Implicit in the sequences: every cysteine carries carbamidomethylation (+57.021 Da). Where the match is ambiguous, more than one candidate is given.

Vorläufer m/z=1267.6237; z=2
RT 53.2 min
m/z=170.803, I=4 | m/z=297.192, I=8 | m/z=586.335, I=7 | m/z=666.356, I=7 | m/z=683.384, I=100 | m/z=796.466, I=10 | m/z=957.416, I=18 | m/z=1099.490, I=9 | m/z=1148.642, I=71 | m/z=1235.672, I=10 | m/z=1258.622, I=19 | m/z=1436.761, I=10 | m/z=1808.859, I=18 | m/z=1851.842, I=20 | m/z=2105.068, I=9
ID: EAGTAPAKEEDEASPPSALPPGLGSR 90%
Monoisotopic mass: 2533.2296 Da | Error: +1.3 ppm | Bond coverage: 8 of 25 | Protein's organism: Mus musculus | Observed mass: 2533.233 Da
Annotation: 683.384 = y7, 1148.642 = y12, 1851.842 = b19, 1258.622 = precursor-H2O 2+, 1808.859 = y18, 796.466 = y8, 1235.672 = y13, 1099.490 = b11, 2105.068 = y21, 297.192 = internal PAK, 586.335 = y6, 666.356 = y7-NH3

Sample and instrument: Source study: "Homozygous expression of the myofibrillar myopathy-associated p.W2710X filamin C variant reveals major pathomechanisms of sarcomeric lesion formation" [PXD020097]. Organism(s): Mus musculus. Conditions of this sample: material: soleus muscle fiber sarcoplasm, laser-microdissected; extract: tryptic digest. The proteins underwent trypsin digestion. The mass spectrometer used for acquisition was Q Exactive.